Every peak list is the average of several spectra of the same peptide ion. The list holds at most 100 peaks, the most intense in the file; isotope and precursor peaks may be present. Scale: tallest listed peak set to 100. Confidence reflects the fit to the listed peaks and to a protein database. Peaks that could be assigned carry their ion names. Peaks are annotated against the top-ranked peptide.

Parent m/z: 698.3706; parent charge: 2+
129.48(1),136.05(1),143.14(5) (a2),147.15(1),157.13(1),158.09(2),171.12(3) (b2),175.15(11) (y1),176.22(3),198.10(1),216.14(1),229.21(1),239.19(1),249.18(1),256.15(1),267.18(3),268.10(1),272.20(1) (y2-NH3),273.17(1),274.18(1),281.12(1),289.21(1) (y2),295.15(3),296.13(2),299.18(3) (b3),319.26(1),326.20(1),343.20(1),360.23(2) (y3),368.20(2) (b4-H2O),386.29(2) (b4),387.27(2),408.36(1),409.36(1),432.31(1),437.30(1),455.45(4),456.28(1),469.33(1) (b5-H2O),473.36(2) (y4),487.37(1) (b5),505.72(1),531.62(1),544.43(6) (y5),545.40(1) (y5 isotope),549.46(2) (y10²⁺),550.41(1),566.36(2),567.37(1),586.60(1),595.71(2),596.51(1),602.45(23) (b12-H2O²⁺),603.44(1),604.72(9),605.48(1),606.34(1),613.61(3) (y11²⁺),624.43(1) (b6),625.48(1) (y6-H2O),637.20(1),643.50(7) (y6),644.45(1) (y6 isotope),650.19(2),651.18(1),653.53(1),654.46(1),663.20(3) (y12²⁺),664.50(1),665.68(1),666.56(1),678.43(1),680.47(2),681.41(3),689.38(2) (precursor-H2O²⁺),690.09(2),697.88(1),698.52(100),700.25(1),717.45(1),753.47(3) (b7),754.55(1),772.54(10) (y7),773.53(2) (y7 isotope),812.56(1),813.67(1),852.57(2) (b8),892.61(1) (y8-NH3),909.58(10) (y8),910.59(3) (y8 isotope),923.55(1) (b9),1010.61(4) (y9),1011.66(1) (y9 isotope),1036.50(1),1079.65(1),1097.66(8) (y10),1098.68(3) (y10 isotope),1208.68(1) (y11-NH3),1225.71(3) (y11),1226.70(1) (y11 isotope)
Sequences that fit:
  AVQSTHEVALANR | very high, 99%
Mods: none; Molecular formula: C58H98N20O20; Intensity explained: 42%; Stretches of unproven order: none

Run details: The sample is from Zea mays. Fragmentation type: HCD. Expect fragment mass errors of up to 0.5 m/z.